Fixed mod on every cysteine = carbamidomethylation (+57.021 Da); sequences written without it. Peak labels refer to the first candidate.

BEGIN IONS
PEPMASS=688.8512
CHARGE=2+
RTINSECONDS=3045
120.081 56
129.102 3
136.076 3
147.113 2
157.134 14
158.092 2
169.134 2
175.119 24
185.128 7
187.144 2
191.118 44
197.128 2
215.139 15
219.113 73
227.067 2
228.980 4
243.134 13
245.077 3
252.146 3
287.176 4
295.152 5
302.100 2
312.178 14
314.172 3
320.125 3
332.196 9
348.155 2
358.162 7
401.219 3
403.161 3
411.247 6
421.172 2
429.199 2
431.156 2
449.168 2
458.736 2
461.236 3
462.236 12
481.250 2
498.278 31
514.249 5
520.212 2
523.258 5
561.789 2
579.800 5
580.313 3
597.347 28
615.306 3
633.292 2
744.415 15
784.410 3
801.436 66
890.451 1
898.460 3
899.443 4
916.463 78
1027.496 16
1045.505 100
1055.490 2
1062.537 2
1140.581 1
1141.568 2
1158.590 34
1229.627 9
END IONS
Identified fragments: 175.12 (y_1 +R) | 312.18 (y_2 +H) | 411.25 (y_3 +V) | 498.28 (y_4 +S) | 597.35 (y_5 +V) | 744.42 (y_6 +F) | 801.44 (y_7 +G) | 401.22 (y_7++) | 916.46 (y_8 +D) | 458.74 (y_8++) | 1045.51 (y_9 +E) | 523.26 (y_9++) | 1158.59 (y_10 +I) | 579.80 (y_10++) | 1229.63 (y_11 +A) | 219.11 (b_2 +FA) | 332.20 (b_3 +I) | 461.24 (b_4 +E) | 633.29 (b_6 +DG) | 158.09 (y_1-NH3) | 295.15 (y_2-NH3) | 481.25 (y_4-NH3) | 784.41 (y_7-NH3) | 898.46 (y_8-H2O) | 899.44 (y_8-NH3) | 1027.50 (y_9-H2O) | 514.25 (y_9-H2O++) | 1140.58 (y_10-H2O) | 1141.57 (y_10-NH3) | 191.12 (a_2) | 157.13 (int. AI-CO) | 185.13 (int. AI) | 215.14 (int. IE-CO) | 227.07 (int. ED-H2O) | 243.13 (int. IE) | 245.08 (int. ED) | 302.10 (int. EDG) | 314.17 (int. AIE) | 320.13 (int. DGF) | 358.16 (int. IED) | 429.20 (int. AIED) | 449.17 (int. EDGF) | 120.08 (immonium F)
Suggested sequence: FAIEDGFVSVHR [0.99]
Modified residues: none | Precursor mass error: -0.4 ppm | Intensity explained: 92% | Backbone bonds with an ion: 11 of 11 | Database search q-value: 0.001 | Measured neutral mass: 1375.688 Da | Specificity: one end was not made by the enzyme | Stretches of unproven order: none

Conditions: The protease used was trypsin. How were the spectra acquired? On Orbitrap Exploris 480, using HCD.